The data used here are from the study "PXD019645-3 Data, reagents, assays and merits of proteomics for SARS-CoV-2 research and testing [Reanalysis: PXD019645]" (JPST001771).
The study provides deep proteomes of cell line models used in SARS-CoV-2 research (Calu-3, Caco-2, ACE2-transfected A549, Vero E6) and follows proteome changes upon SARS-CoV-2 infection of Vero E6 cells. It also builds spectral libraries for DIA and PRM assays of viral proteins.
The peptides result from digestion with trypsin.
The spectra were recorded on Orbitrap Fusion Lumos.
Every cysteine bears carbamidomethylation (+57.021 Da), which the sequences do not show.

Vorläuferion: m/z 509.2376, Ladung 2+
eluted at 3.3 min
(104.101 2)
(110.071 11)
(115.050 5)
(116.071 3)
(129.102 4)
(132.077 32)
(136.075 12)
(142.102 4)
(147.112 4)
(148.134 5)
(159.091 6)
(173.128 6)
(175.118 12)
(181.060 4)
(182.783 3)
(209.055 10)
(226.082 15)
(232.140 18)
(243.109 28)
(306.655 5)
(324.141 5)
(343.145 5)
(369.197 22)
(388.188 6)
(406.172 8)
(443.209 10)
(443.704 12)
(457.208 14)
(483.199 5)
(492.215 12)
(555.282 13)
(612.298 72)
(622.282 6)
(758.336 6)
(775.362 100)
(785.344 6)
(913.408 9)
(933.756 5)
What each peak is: imm(H) 110.071; imm(Y) 136.075; imm(W) 159.091; y1 175.118; b2-17 226.082; y2 232.140; b2 243.109; y5^2 306.655; y3 369.197; y6^2 388.188; b3 406.172; y7-17^2 443.704; y4 555.282; y5 612.298; y6-17 758.336; y6 775.362
Best candidate: NQYGWHGR [very high]
Chemical formula: C45H60N16O12
Precursor mass error: +2.9 ppm
Measured neutral mass: 1016.461 Da